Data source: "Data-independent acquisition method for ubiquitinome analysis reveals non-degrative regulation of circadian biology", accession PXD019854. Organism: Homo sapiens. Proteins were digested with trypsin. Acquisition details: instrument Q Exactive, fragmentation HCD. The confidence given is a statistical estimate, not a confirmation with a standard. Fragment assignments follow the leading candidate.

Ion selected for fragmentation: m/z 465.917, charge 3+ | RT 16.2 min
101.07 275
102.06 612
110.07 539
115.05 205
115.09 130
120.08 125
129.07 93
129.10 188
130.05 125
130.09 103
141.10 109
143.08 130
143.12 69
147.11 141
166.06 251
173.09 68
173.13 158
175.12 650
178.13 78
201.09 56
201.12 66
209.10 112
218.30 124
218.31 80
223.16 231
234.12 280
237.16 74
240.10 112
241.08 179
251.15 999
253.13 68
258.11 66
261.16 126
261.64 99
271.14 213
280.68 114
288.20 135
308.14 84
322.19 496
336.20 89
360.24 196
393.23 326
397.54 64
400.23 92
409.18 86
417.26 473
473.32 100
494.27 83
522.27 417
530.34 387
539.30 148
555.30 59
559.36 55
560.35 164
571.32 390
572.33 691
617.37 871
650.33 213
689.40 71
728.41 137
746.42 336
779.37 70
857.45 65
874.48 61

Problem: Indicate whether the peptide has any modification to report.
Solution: Yes. Present: a diglycine remnant of ubiquitin on K10.

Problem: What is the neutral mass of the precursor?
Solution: The calculation (m/z − 1.00728) × 3 returns 1394.729 Da.

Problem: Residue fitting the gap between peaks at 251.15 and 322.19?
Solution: A difference of 71.04 is observed; it matches alanine (A), residue mass 71.04.

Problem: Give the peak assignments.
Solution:
* 175.12 = y1 +R
* 417.26 = y2 +K(+114.04)
* 530.34 = y3 +L
* 617.37 = y4 +S
* 746.42 = y5 +E
* 874.48 = y6 +Q
* 251.15 = b2 +LH
* 322.19 = b3 +A
* 393.23 = b4 +A
* 522.27 = b5 +E
* 261.64 = b5^2+
* 650.33 = b6 +Q
* 779.37 = b7 +E
* 400.23 = y2-17
* 728.41 = y5-18
* 857.45 = y6-17
* 223.16 = a2
* 494.27 = a5
* 115.09 = int AA-28
* 143.08 = int AA
* 173.09 = int AE-28
* 173.13 = int SL-28
* 201.09 = int AE
* 201.12 = int SL
* 209.10 = int HA
* 240.10 = int EQ-18
* 258.11 = int EQ
* 409.18 = int HAAE
* 101.07 = imm(Q)
* 102.06 = imm(E)
* 110.07 = imm(H)

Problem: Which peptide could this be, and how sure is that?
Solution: LHAAEQESLK(+114.04)R
Conf.: secure

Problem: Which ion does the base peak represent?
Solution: What appears at m/z 251.15 is b2, namely the first 2 residues (LH), charge 1+.

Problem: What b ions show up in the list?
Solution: b2, b3, b4, b5, b6 and b7.

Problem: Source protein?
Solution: Alpha-1,3-mannosyl-glycoprotein 4-beta-N-acetylglucosaminyltransferase B (MGAT4B, Q9UQ53), residues 50 to 60.

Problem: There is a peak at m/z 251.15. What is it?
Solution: The ion b2 accounts for m/z 251.15: the first 2 residues (LH), charge 1+.